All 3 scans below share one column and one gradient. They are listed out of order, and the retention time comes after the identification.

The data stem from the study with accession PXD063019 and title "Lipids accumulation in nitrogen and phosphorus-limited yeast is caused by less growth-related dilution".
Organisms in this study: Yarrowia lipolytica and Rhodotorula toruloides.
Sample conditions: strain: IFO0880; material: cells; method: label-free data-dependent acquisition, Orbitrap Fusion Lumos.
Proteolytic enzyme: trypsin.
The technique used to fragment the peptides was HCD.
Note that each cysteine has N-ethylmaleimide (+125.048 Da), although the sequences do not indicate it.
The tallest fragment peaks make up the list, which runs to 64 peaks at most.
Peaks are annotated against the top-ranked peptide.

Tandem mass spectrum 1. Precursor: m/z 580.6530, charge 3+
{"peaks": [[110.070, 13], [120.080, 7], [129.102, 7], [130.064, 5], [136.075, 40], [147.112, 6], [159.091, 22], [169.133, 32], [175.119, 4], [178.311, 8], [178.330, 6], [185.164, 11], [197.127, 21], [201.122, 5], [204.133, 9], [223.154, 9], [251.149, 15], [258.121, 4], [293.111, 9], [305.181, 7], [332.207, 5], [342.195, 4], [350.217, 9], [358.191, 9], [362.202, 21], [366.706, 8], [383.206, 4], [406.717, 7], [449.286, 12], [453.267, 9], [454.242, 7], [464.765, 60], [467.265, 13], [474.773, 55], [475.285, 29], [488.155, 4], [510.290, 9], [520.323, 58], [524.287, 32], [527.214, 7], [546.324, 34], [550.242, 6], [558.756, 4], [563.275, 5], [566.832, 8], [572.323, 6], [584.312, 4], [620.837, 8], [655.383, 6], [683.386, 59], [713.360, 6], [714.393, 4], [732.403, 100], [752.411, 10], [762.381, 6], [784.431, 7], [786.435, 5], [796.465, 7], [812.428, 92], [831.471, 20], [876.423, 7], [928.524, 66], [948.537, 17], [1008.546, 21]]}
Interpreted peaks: 110.070 [Imm-H]; 129.102 [y1-H2O+]; 136.075 [Imm-Y]; 147.112 [y1+]; 159.091 [Imm-W]; 169.133 [PV-CO internal]; 197.127 [PV internal]; 204.133 [y2+]; 223.154 [a2+]; 251.149 [b2+]; 258.121 [WA internal]; 293.111 [YE internal]; 305.181 [y3+]; 332.207 [b3-H2O+]; 342.195 [b6++]; 350.217 [b3+]; 358.191 [y7-NH3++]; 362.202 [y4+]; 366.706 [y7++]; 383.206 [PVW internal]; 406.717 [b7++]; 449.286 [b4+]; 454.242 [PVWA internal]; 464.765 [y9++]; 475.285 [y5+]; 520.323 [b5+]; 546.324 [y6+]; 683.386 [b6+]; 714.393 [y7-H2O+]; 732.403 [y7+]; 784.431 [a7+]; 812.428 [b7+]; 831.471 [y8+]; 928.524 [y9+]; 1008.546 [b9+]
Best match: HIVVAYEPVWAIGTGK (0.99)
RT: 70.4 min

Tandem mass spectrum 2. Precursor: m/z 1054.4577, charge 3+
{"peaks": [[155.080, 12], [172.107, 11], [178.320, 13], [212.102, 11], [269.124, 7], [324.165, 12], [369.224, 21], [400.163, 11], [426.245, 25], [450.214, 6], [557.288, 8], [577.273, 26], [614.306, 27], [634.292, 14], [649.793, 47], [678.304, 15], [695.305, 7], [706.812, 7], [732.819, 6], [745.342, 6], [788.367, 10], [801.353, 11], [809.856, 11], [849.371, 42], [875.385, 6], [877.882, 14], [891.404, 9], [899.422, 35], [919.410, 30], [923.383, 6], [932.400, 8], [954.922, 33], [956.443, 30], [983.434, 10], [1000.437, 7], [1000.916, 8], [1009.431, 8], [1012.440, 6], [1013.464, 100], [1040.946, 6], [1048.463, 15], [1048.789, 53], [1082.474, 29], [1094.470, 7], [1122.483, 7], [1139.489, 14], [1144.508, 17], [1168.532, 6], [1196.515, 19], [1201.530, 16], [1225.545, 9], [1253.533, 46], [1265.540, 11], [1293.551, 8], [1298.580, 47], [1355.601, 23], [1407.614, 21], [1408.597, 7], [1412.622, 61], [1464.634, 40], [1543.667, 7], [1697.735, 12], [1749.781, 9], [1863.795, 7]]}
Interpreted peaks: 155.080 [GP internal]; 212.102 [GPG internal]; 269.124 [GGGP internal]; 369.224 [y3+]; 400.163 [PGMGG internal]; 426.245 [y4+]; 450.214 [y9++]; 557.288 [y5+]; 577.273 [b5+]; 614.306 [y6+]; 634.292 [b6+]; 649.793 [y14++]; 678.304 [y15++]; 695.305 [b15-H2O++]; 706.812 [y16++]; 732.819 [b16++]; 745.342 [y7+]; 788.367 [b8+]; 801.353 [b18-NH3++]; 809.856 [b18++]; 849.371 [y19++]; 875.385 [b19++]; 877.882 [y20++]; 899.422 [y9+]; 919.410 [b9+]; 923.383 [b21-H2O++]; 932.400 [b21++]; 954.922 [y22++]; 956.443 [y10+]; 983.434 [y23++]; 1000.437 [b23-H2O++]; 1000.916 [b23-NH3++]; 1009.431 [b23++]; 1013.464 [y11+]; 1048.463 [p-H2O+++]; 1048.789 [p-NH3+++]; 1082.474 [b10+]; 1094.470 [b25-H2O++]; 1139.489 [b11+]; 1144.508 [y12+]; 1196.515 [b12+]; 1201.530 [y13+]; 1225.545 [a13+]; 1253.533 [b13+]; 1265.540 [b29-H2O++]; 1298.580 [y14+]; 1355.601 [y15+]; 1407.614 [b15+]; 1412.622 [y16+]; 1464.634 [b16+]; 1543.667 [y17+]; 1697.735 [y19+]; 1863.795 [b21+]
Best match: RSFGEGPGMYGGGPGGPGMGGPGMGGPGMGMGPPR (0.99)
RT: 61.7 min

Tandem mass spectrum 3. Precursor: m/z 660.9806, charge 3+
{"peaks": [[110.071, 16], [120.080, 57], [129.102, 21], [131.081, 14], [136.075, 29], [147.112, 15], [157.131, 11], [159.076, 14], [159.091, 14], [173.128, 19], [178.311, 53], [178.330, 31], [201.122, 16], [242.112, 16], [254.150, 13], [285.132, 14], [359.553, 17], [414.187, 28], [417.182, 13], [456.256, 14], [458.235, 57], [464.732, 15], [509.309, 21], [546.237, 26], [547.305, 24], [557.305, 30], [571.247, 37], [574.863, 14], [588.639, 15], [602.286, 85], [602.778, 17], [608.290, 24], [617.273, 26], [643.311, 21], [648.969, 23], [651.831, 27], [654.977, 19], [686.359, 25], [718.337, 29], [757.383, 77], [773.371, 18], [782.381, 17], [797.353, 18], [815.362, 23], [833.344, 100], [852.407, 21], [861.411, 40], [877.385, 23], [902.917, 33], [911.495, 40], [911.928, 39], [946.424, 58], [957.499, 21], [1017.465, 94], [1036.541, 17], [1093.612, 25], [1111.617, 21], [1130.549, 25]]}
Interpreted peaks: 110.071 [Imm-H]; 120.080 [Imm-F]; 129.102 [y1-H2O+]; 131.081 [a2+]; 147.112 [y1+]; 159.076 [b2+]; 242.112 [b3-H2O+]; 571.247 [y5+]; 608.290 [y17+++]; 654.977 [p-H2O+++]; 718.337 [y13++]; 773.371 [y14-H2O++]; 782.381 [y14++]; 833.344 [y7+]; 852.407 [y16-H2O++]; 861.411 [y16++]; 902.917 [y17-H2O++]; 911.928 [y17++]; 946.424 [y8+]; 1017.465 [y9+]; 1130.549 [y10+]
Best match: GTTGTQASFLALFDGDHDK (0.99)
Likely co-fragmented peptide: KPMGAEILALSIAEVPEGR [z=3] - 458.235 [y4+]; 557.305 [y5+]; 757.383 [y7+]; 957.499 [y9+]; 1111.617 [b11+]
RT: 81.8 min